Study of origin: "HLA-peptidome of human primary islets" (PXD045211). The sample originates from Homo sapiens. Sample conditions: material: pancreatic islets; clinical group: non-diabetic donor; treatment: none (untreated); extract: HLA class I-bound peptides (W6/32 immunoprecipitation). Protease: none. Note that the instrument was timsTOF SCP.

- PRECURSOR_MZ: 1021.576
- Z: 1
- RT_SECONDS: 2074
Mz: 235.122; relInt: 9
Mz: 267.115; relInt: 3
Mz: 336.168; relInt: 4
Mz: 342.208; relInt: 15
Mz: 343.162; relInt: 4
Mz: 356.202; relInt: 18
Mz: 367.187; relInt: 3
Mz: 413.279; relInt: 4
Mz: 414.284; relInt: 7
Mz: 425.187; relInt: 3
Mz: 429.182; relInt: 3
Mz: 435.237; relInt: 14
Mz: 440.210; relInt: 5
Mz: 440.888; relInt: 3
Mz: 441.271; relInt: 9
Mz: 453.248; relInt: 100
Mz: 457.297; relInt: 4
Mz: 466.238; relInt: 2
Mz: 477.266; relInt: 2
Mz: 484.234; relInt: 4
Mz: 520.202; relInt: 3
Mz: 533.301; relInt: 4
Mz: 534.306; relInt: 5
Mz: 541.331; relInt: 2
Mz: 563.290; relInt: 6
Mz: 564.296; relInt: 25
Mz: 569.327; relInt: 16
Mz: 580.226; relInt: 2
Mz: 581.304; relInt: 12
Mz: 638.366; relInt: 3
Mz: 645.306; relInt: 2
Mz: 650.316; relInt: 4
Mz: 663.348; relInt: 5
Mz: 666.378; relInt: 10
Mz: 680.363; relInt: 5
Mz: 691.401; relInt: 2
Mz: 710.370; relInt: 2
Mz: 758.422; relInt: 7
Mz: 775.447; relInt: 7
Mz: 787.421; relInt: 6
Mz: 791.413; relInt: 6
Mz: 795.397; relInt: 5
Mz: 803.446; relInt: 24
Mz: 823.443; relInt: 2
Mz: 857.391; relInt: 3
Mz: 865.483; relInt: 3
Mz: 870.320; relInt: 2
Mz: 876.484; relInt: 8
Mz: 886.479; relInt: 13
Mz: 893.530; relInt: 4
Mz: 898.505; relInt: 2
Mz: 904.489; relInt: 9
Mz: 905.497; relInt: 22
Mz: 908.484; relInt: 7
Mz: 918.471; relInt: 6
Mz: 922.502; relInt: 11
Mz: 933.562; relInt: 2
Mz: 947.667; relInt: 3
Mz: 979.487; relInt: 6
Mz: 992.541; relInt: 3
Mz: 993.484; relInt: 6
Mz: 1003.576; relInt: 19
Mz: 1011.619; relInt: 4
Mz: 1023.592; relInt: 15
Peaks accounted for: 453.248 -> y4, 803.446 -> b7, 1003.576 -> precursor-18, 356.202 -> y3, 569.327 -> b5, 342.208 -> b3, 435.237 -> y4-18, 886.479 -> b8-18, 581.304 -> y5, 666.378 -> b6, 235.122 -> int PH, 904.489 -> b8, 441.271 -> b4, 876.484 -> a8, 775.447 -> a7, 908.484 -> y8, 563.290 -> y5-18, 440.210 -> int DVQP, 663.348 -> y6-17, 795.397 -> y7, 680.363 -> y6, 336.168 -> int PHT, 413.279 -> a4, 343.162 -> int DVQ, 541.331 -> a5
Candidate: LLDVQPHTV
Probability correct: 99%
Alternatives: n/a
Elemental formula: C46H76N12O14; Explained intensity: 63%; Bonds covered: 8 of 8; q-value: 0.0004; Species: Homo sapiens; Order not fixed by the main ion series: none